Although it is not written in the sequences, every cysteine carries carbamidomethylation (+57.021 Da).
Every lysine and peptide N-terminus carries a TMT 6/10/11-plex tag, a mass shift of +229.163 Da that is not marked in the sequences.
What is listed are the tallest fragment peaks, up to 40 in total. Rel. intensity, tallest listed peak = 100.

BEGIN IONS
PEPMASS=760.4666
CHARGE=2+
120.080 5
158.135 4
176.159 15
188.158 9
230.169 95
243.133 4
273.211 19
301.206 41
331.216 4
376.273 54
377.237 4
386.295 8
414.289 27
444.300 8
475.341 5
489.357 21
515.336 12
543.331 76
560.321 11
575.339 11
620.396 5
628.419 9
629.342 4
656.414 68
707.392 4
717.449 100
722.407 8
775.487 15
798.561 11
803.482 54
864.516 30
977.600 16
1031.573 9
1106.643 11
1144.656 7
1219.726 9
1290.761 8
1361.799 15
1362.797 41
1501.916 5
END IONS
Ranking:
  ALELFPMLK	0.99
Calculated mass: 1518.9250 Da
Error: -4.1 ppm
Intensity explained: 81%
Labelled peaks:
y(1)	376.273
y(2)	489.357
y(3)	620.396
y(4)	717.449
y(5)	864.516
y(6)	977.600
y(7)	1106.643
y(8)	1219.726
b(1)	301.206
b(2)	414.289
b(3)	543.331
b(4)	656.414
b(5)	803.482
b(7)	1031.573
b(8)	1144.656
a(1)	273.211
a(2)	386.295
a(3)	515.336
a(4)	628.419
a(5)	775.487
internal LE	243.133
F immonium	120.080
whole tag	230.169

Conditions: Sample species: Nematostella vectensis. Recorded for this sample: material: decellularized mesoglea (extracellular matrix). Digestion enzyme: trypsin. Which instrument? Q Exactive.